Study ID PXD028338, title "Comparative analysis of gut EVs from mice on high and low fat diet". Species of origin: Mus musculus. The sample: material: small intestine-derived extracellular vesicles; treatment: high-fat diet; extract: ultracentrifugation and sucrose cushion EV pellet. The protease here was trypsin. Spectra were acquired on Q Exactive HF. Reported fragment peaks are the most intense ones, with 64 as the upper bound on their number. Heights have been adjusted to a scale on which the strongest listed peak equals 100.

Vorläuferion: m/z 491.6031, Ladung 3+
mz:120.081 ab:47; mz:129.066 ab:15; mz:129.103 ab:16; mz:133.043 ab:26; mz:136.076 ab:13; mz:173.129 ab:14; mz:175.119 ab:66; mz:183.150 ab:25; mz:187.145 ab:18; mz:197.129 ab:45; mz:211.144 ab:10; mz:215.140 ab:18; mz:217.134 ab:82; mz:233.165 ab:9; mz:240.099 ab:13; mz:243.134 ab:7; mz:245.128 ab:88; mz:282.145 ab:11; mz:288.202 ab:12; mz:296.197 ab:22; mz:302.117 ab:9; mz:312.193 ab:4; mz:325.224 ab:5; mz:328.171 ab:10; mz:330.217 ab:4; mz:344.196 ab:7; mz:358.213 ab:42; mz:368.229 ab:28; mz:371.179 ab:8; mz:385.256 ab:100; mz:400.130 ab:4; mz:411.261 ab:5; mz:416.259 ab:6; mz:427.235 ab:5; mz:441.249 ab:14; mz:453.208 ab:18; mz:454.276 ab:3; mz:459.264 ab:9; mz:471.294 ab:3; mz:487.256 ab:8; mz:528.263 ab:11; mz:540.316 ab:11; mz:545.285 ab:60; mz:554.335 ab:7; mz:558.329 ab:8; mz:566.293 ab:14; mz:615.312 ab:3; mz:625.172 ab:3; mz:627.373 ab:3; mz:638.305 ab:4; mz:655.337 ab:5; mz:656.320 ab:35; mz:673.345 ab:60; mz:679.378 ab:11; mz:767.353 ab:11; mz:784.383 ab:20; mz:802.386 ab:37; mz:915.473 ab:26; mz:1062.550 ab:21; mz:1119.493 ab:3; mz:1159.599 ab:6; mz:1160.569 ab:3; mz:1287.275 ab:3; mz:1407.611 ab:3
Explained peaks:
y1: 175.119
y2: 288.202
y3: 385.256
y4: 545.285
y5: 673.345
y6: 802.386
y7: 915.473
y8: 1062.550
y9: 1159.599
b2: 215.140
b4: 411.261
b5: 558.329
y3-NH3: 368.229
y4-NH3: 528.263
y5-NH3: 656.320
y6-H2O: 784.383
b2-H2O: 197.129
b3-H2O: 296.197
b5-H2O: 540.316
a2: 187.145
int(PI-CO): 183.150
int(PI): 211.144
int(PF-CO): 217.134
int(LE): 243.134
int(PF): 245.128
int(VPF): 344.196
int(PFL): 358.213
int(PFLE): 487.256
int(PFLEQ): 615.312
imm. F: 120.081
imm. C(cam): 133.043
Peptide call: ITVPFLEQC[Carbamidomethyl]PIR
Assignment confidence: firm, 99%
Lower-ranked matches: none in contention
Modified residues: carbamidomethylation on C9; Chemical formula: C67H109N17O18S; Monoisotopic mass: 1471.7857 Da; Precursor error: +1.2 ppm; Matched intensity: 78%; Protein match: Prolyl endopeptidase (Prep, Q9QUR6); Protein positions: 49-60; Species: Mus musculus; Residues the ladder does not order: I1-T2